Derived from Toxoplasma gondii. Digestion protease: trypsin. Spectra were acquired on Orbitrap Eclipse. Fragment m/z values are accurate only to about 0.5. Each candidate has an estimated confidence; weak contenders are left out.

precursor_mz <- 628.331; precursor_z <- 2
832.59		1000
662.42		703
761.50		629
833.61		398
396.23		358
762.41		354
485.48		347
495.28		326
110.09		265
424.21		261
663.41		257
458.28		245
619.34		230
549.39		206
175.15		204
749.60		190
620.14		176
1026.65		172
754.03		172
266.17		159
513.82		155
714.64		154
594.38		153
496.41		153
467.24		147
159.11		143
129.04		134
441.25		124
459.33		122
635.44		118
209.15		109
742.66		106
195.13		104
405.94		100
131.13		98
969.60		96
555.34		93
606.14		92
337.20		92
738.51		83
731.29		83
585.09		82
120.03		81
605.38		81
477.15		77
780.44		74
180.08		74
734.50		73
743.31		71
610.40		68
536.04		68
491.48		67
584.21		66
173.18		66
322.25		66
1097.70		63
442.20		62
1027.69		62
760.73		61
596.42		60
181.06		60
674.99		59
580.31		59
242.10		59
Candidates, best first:
* SAAGHAVGFPSVR (confidence 99%)
Modified residues: none
Calculated monoisotopic mass: 1254.6469 Da
Matched intensity: 67%
Bond coverage: 10 of 12
Protein: Uncharacterized protein (TGME49_226990, S8EXS4)
Location: 96-108
Residues whose order the peaks leave open: P10-V12
Identified fragments:
832.59 y8
662.42 y6
761.50 y7
833.61 y8 13C
396.23 a5
762.41 y7 13C
485.48 y9 2+
495.28 b6
110.09 imm(H)
424.21 b5
663.41 y6 13C
458.28 y4
619.34 precursor-H2O 2+
549.39 y11 2+
175.15 y1
1026.65 y10
513.82 y10 2+
594.38 b7
159.11 b2
441.25 y4-NH3
131.13 a2
969.60 y9
585.09 y12 2+
120.03 imm(F)
605.38 y5
780.44 b9-H2O
1097.70 y11
1027.69 y10 13C